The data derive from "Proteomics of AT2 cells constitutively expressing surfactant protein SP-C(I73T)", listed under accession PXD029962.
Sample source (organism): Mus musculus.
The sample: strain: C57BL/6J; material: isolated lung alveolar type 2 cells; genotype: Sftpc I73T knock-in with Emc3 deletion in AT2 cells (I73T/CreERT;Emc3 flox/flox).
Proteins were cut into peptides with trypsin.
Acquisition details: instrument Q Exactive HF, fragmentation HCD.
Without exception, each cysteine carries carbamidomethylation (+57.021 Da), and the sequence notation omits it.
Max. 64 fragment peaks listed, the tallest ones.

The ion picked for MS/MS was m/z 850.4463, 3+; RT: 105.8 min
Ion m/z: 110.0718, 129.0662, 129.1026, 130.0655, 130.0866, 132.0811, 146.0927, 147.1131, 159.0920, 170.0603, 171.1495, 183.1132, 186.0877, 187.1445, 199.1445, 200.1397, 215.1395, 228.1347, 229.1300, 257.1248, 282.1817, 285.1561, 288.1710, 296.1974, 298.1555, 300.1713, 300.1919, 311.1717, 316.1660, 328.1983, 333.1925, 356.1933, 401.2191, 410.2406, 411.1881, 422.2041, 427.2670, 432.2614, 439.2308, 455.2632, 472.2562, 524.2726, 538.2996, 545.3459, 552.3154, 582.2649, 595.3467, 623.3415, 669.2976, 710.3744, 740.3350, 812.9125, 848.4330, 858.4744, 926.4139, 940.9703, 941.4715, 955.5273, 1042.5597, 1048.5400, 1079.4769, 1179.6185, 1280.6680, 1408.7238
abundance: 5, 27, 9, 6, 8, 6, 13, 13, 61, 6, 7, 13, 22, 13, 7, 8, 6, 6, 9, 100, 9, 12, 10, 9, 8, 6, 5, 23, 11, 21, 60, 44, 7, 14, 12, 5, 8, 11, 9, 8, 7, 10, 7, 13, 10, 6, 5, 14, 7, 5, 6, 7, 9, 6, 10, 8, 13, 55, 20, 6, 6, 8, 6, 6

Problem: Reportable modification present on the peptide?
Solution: None.

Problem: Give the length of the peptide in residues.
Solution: 25 amino acid residues.

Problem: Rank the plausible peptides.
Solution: AGQVVTIWASGAGATHSPPTDLVWK
Confidence: 99%

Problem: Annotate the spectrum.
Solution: Imm-H 110.0718; b2+ 129.0662; y1-H2O+ 129.1026; y1-NH3+ 130.0866; y1+ 147.1131; Imm-W 159.0920; internal VV-CO 171.1495; internal GQ 186.0877; internal TI-CO 187.1445; internal VV 199.1445; internal QV-CO 200.1397; internal TI 215.1395; internal QV 228.1347; a3+ 229.1300; b3+ 257.1248; internal VVT-H2O 282.1817; internal GQV 285.1561; internal IW 300.1713; internal VVT 300.1919; y2-NH3+ 316.1660; a4+ 328.1983; y2+ 333.1925; b4+ 356.1933; internal TIW 401.2191; internal PPTD 411.1881; a5+ 427.2670; y3+ 432.2614; b5+ 455.2632; internal TIWA 472.2562; internal PPTDL 524.2726; b6-H2O+ 538.2996; y4+ 545.3459; internal PPTDLV 623.3415; y7+ 858.4744; y18++ 940.9703; y18++ M+1 941.4715; y8+ 955.5273; y9+ 1042.5597; y10+ 1179.6185; y11+ 1280.6680; y13+ 1408.7238